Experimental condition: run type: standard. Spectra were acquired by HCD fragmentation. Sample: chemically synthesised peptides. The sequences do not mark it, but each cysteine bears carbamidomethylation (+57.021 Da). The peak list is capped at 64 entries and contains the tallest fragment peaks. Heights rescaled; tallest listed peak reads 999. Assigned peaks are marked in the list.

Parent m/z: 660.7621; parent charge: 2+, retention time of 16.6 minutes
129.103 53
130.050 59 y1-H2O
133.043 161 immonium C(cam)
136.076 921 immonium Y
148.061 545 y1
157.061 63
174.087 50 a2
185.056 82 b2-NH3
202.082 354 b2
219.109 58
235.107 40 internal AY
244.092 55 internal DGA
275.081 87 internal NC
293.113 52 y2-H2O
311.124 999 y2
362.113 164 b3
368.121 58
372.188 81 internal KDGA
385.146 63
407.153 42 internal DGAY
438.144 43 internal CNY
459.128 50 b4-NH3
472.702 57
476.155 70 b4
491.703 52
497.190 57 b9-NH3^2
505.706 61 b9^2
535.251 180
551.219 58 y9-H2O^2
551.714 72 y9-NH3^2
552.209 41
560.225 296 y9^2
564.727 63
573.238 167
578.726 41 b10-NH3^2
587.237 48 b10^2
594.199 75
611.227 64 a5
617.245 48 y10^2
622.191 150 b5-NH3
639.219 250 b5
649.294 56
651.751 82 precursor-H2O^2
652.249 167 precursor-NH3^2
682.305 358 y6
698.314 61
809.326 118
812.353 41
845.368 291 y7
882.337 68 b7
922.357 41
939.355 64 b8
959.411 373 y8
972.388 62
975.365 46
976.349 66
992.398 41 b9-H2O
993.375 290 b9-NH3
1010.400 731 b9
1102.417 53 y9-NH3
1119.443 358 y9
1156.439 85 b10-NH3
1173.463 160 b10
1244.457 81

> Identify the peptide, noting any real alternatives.
SNCNYKDGAYE
Assignment confidence: 0.99
Not ruled out: none close

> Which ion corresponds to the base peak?
At m/z 311.124 the ion is y2, which denotes the last 2 residues (YE), charge 1+.

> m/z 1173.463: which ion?
At m/z 1173.463: b10, corresponding to the first 10 residues (SNCNYKDGAY), charge 1+.

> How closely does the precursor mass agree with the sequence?
m/z (calc) = 660.7617; error = +0.6 ppm.

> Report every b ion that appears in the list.
b2, b3, b4, b5, b7, b8, b9 and b10.